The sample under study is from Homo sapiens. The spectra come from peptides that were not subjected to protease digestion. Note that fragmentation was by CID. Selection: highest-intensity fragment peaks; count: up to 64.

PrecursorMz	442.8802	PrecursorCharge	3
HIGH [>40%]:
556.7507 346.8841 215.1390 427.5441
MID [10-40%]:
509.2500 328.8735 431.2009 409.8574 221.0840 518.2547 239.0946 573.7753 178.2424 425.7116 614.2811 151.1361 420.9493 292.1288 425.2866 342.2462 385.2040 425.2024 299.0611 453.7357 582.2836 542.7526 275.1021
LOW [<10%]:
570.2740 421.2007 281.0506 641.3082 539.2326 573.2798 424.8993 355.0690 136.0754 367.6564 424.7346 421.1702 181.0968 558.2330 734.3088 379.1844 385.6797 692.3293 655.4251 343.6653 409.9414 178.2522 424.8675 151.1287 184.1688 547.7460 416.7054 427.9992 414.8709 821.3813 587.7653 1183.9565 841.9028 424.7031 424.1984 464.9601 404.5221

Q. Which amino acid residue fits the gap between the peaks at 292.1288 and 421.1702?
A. A residue mass of 129.0426, that of glutamate (E), matches the observed gap of 129.0414.

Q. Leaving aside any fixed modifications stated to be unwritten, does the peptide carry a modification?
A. Negative.

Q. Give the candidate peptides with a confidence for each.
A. YQEHKASMHPV - near certain, 99%

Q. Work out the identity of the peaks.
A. 215.14: y2+; 570.27: y5+; 641.31: y6+; 385.20: y7++; 453.74: y8++; 518.25: y9++; 582.28: y10++; 292.13: b2+; 421.17: b3+; 558.23: b4+; 343.67: b5++; 379.18: b6++; 556.75: b9++; 509.25: y9-H2O++; 573.28: y10-H2O++; 573.78: y10-NH3++; 275.10: b2-NH3+; 547.75: b9-H2O++; 136.08: Y immonium

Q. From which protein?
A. Leukotriene A-4 hydrolase (LTA4H, P09960), residues 589 to 599.

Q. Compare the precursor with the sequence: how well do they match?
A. Computed m/z 442.8802, giving +0.1 ppm error.

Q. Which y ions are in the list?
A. y2, y5, y6, y7, y8, y9 and y10.

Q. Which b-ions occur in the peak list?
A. b2, b3, b4, b5, b6 and b9.